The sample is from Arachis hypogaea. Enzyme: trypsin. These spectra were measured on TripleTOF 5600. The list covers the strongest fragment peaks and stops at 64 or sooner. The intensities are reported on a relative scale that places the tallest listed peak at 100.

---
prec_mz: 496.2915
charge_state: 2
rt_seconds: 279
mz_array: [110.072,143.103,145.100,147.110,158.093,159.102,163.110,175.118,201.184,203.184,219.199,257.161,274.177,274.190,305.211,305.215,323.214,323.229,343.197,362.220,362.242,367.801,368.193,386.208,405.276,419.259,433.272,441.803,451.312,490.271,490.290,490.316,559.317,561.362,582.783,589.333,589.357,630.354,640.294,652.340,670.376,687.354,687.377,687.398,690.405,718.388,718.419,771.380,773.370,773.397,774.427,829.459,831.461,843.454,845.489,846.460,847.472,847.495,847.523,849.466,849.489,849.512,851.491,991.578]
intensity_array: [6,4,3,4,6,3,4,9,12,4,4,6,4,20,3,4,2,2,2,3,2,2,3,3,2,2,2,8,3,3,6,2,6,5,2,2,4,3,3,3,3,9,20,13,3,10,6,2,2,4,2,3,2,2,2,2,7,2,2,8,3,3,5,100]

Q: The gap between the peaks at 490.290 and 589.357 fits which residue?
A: The gap amounts to 99.067; the matching residue is valine (V) at residue mass 99.068.

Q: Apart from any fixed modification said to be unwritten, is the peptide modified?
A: Yes. On the peptide: an iTRAQ 8-plex tag on the N-terminus.

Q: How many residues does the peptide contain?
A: A total of 7 residues.

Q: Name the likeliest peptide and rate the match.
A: [+304.2054]-GAGVEVR
Posterior probability: 0.99

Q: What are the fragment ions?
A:
m/z 158.093: y1-NH3+
m/z 175.118: y1+
m/z 257.161: y2-NH3+
m/z 305.211: intact tag
m/z 405.276: a2+
m/z 433.272: b2+
m/z 490.290: b3+
m/z 559.317: y5+
m/z 561.362: a4+
m/z 589.357: b4+
m/z 630.354: y6+
m/z 991.578: parent+

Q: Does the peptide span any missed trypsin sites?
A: Zero missed sites.

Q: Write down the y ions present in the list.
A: y1, y5 and y6.

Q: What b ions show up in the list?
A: b2, b3 and b4.